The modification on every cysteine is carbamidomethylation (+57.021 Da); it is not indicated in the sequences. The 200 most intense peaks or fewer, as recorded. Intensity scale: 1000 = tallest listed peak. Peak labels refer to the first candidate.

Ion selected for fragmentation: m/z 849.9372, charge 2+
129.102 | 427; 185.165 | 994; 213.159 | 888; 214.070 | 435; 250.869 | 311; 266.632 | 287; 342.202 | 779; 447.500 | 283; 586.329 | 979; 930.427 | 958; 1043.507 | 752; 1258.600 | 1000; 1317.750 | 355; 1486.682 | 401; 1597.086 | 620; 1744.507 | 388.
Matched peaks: 185.17 (a2), 213.16 (b2), 342.20 (b3), 586.33 (y6), 930.43 (y9), 1043.51 (y10), 1258.60 (y12)
Match: VIEVTNLNDDGPGSLR 90%
Elemental formula: C71H119N21O27
Monoisotopic mass: 1697.8584 Da
Mass error: +0.8 ppm
Bonds covered: 6 of 15
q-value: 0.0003
Protein's organism: Flavobacterium johnsoniae
Order taken from the database: V1-I2, T5-N6, N8-D10, G11-R16

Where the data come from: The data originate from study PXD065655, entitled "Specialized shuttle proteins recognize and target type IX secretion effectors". Source organism: Flavobacterium johnsoniae. Sample conditions: strain: CJ1827 (streptomycin-resistant derivative of ATCC 17061); material: cell lysate; medium: Casitone Yeast Extract (CYE); extract: anti-GFP co-immunoprecipitation after DSSO cross-linking. Cleavage enzyme: trypsin. The experiment used Q Exactive Plus as its mass spectrometer. Where isotope peaks gave a fragment's charge, it was converted to its singly charged m/z.